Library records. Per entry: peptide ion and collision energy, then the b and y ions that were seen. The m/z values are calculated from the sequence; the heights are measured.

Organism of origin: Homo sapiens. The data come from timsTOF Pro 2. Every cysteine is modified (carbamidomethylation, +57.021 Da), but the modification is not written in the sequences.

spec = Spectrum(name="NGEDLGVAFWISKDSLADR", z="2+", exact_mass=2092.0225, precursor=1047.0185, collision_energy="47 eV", peakList=[
    (301.114, 100, "b3"),
    (586.247, 73, "b6"),
    (756.352, 68, "b8"),
    (685.315, 64, "b7"),
    (1004.537, 64, "y9"),
    (903.421, 60, "b9"),
    (676.326, 56, "y6"),
    (529.225, 32, "b5"),
    (1190.616, 32, "y10"),
    (1408.722, 32, "y12"),
    (1532.738, 31, "b14"),
    (891.453, 29, "y8"),
    (561.299, 16, "y5"),
    (1202.584, 15, "b11"),
    (1337.685, 15, "y11"),
    (1564.812, 15, "y14"),
    (416.141, 13, "b4"),
    (804.421, 13, "y7")
])

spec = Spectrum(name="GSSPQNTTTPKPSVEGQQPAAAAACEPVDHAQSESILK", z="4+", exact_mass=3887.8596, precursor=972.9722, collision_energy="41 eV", peakList=[
    (913.441, 100, "y17 2+"),
    (874.390, 61, "b9"),
    (672.295, 59, "b7"),
    (676.388, 56, "y6"),
    (571.247, 55, "b6"),
    (662.349, 53, "y12 2+"),
    (996.985, 52, "b20 2+"),
    (842.404, 44, "y15 2+"),
    (564.288, 40, "y10 2+"),
    (1033.005, 38, "y20 2+"),
    (1323.690, 32, "y12"),
    (1382.691, 32, "b14"),
    (848.910, 26, "b17 2+"),
    (984.478, 26, "y19 2+"),
    (1127.569, 24, "y10"),
    (877.923, 23, "y16 2+"),
    (948.960, 12, "y18 2+"),
    (460.313, 11, "y4")
])

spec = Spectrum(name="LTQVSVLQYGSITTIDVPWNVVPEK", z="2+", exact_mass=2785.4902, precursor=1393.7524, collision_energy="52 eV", peakList=[
    (1089.594, 100, "b10"),
    (472.277, 68, "y4"),
    (373.208, 63, "y3"),
    (628.366, 63, "b6"),
    (442.266, 51, "b4"),
    (571.345, 51, "y5"),
    (1390.758, 43, "b13"),
    (1497.795, 40, "y13"),
    (741.451, 37, "b7"),
    (1697.911, 28, "y15"),
    (1176.626, 26, "b11"),
    (1396.747, 23, "y12"),
    (1182.615, 16, "y10"),
    (1289.710, 13, "b12"),
    (869.509, 12, "b8"),
    (968.520, 11, "y8"),
    (1032.572, 11, "b9")
])

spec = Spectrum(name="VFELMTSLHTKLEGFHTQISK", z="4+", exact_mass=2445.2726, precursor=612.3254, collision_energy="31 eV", peakList=[
    (459.246, 100, "y8 2+"),
    (644.356, 68, "y11 2+"),
    (917.484, 55, "y8"),
    (819.952, 53, "y14 2+"),
    (247.144, 52, "b2"),
    (713.394, 48, "y6"),
    (979.512, 44, "y17 2+"),
    (1287.677, 44, "b11"),
    (1046.526, 40, "y9"),
    (489.271, 39, "b4"),
    (376.187, 36, "b3"),
    (1036.054, 36, "y18 2+"),
    (576.335, 31, "y5"),
    (1159.582, 27, "b10"),
    (357.201, 26, "y6 2+"),
    (644.342, 23, "b11 2+"),
    (347.229, 22, "y3"),
    (475.287, 21, "y4"),
    (913.992, 19, "y16 2+"),
    (1388.753, 11, "y12"),
    (1159.611, 10, "y10"),
    (808.391, 9, "b7"),
    (860.462, 9, "y7"),
    (694.880, 8, "y12 2+"),
    (763.410, 8, "y13 2+"),
    (863.468, 8, "y15 2+")
])

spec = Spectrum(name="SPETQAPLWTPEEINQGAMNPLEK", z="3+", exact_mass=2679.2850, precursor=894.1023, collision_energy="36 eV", peakList=[
    (785.383, 100, "y14 2+"),
    (859.434, 100, "y8"),
    (486.292, 90, "y4"),
    (614.278, 86, "b6"),
    (494.250, 85, "y9 2+"),
    (1010.494, 84, "b9"),
    (1111.542, 80, "b10"),
    (711.331, 76, "b7"),
    (835.906, 70, "y15 2+"),
    (415.182, 58, "b4"),
    (551.271, 58, "y10 2+"),
    (802.413, 56, "y7"),
    (731.376, 52, "y6"),
    (1214.620, 52, "y11"),
    (1034.014, 48, "y18 2+"),
    (1101.536, 48, "y10"),
    (543.241, 45, "b5"),
    (1248.607, 45, "y22 2+"),
    (389.239, 43, "y3"),
    (600.335, 43, "y5"),
    (1337.637, 43, "b12"),
    (607.814, 42, "y11 2+"),
    (987.493, 41, "y9"),
    (1569.758, 38, "y14"),
    (1208.595, 22, "b11"),
    (1579.764, 22, "b14"),
    (824.415, 21, "b8"),
    (1670.805, 14, "y15"),
    (1472.705, 11, "y13"),
    (1069.533, 10, "y19 2+"),
    (1466.680, 10, "b13")
])